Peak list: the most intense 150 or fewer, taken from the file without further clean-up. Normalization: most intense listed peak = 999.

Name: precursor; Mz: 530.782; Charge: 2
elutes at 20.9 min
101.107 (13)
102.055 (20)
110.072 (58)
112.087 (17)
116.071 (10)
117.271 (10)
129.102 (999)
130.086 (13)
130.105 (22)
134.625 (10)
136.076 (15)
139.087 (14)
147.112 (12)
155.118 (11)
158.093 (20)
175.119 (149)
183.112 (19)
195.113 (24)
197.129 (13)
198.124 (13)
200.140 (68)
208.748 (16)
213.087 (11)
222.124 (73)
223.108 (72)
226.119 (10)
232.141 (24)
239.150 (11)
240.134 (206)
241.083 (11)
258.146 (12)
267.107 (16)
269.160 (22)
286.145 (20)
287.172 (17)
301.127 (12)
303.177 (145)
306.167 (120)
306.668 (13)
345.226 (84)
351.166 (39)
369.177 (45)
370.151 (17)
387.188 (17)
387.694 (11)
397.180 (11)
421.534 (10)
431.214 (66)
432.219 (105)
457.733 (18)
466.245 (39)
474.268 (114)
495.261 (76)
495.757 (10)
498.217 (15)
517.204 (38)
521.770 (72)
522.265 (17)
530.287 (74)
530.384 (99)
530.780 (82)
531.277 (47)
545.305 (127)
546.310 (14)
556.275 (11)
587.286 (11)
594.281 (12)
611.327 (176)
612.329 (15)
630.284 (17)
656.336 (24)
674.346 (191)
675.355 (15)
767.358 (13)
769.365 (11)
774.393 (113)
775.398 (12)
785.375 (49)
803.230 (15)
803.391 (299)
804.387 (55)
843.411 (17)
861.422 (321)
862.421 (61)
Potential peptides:
#1 AKSYHEIGR	very high
Modifications: none | Elemental formula: C46H73N15O14 | Theoretical neutral mass: 1059.5461 Da | Share of listed intensity explained: 40% | Cleavages seen: 8 of 8 | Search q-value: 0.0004 | Protein match: Electrogenic sodium bicarbonate cotransporter 1 (SLC4A4, Q9Y6R1) | Neutral mass: 1059.549 Da | Order taken from the database: none
Annotation:
101.107 Imm-K
102.055 Imm-E
110.072 Imm-H
112.087 Imm-R-NH3
136.076 Imm-Y
158.093 y1-NH3
175.119 y1
183.112 b2-NH3
200.140 b2
232.141 y2
269.160 b3-H2O
287.172 b3
306.167 y5++
306.668 y5++ M+1
345.226 y3
387.694 y6++
431.214 y7++
432.219 b4-H2O
474.268 y4
495.261 y8++
517.204 int(SYHE)
521.770 prec-H2O++
522.265 prec-NH3++
530.780 prec++
531.277 prec++ M+1
611.327 y5
612.329 y5 M+1
774.393 y6
775.398 y6 M+1
843.411 y7-H2O
861.422 y7
862.421 y7 M+1

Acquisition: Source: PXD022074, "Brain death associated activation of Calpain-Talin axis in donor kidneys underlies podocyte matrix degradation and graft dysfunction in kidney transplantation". The sample analysed here came from Homo sapiens. Experimental condition: run type: fraction series; material: kidney cortex biopsy, pooled; fraction: gel slice 06. Proteolysis was carried out with trypsin. For these measurements the instrument was Q Exactive HF.